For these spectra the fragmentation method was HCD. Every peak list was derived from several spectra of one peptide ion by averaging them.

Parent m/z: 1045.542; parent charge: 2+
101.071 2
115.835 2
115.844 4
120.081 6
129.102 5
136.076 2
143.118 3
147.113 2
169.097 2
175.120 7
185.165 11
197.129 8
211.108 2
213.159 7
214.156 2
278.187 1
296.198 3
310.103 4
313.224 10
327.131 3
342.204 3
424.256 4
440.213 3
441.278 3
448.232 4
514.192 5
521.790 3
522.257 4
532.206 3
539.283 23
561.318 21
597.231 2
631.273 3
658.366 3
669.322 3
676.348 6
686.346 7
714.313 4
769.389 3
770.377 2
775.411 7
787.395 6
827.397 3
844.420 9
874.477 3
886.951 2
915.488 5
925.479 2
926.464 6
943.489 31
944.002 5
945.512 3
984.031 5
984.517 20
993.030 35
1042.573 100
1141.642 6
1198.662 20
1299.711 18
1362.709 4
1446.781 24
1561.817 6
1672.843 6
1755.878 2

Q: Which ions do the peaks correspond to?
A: 175.12: y1, 448.23: y4, 561.32: y5, 676.35: y6, 775.41: y7, 874.48: y8, 945.51: y9, 1042.57: y10, 521.79: y10^2, 1141.64: y11, 1198.66: y12, 1299.71: y13, 1446.78: y14, 1561.82: y15, 213.16: b2, 1672.84: y16-NH3, 185.17: a2, 169.10: internal PA, 197.13: internal VP, 101.07: Q immonium, 120.08: F immonium

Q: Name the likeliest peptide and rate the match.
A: VLM[Carbamidomethyl]QDFTGVPAVVDLAAMR, 0.85 / [Carbamidomethyl]-VLMQDFTGVPAVVDLAAMR, 0.15
Same sequence; the site is what is uncertain.

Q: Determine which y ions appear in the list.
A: y1, y4, y5, y6, y7, y8, y9, y10, y11, y12, y13, y14 and y15.

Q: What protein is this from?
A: Aconitate hydratase A (acnA, P25516), residues 86 to 104.